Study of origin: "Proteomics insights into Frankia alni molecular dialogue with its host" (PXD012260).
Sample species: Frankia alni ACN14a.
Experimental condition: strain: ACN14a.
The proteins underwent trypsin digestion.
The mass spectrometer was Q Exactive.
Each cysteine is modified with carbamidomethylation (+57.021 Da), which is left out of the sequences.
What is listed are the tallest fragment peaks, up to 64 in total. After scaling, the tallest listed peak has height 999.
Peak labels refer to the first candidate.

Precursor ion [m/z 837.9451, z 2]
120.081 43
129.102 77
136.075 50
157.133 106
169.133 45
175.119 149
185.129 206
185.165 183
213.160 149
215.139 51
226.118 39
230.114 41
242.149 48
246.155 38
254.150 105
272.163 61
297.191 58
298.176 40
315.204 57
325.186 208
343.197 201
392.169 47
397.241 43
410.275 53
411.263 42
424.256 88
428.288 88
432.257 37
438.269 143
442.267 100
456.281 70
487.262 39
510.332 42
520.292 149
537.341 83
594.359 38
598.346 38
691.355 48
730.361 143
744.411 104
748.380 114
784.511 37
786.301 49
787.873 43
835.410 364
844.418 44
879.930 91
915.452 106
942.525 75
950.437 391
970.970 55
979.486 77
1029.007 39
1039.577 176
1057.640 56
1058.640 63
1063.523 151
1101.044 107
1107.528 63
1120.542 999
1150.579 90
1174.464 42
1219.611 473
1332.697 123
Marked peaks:
y1 +R: 175.119
y2 +A: 246.155
y4 +SV: 432.257
y7 +GAM: 691.355
y8 +G: 748.380
y9 +S: 835.410
y10 +D: 950.437
y11 +L: 1063.523
y12 +G: 1120.542
y13 +V: 1219.611
y14 +L: 1332.697
b2 +LA: 185.129
b3 +G: 242.149
b4 +T: 343.197
b5 +L: 456.281
y8-H2O: 730.361
b4-H2O: 325.186
b5-H2O: 438.269
b6-H2O: 537.341
b7-H2O: 594.359
a2: 157.133
a4: 315.204
a5: 428.288
int. LV-CO: 185.165
int. LV: 213.160
int. TL: 215.139
int. AGT: 230.114
int. GTL-H2O: 254.150
int. GTL: 272.163
Putative IDs: {"LAGTLVGLDSGGAMSVAR": "firm, 99%"}
Monoisotopic mass: 1673.8771 Da; Share of listed intensity explained: 68%; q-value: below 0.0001; Organism: Frankia alni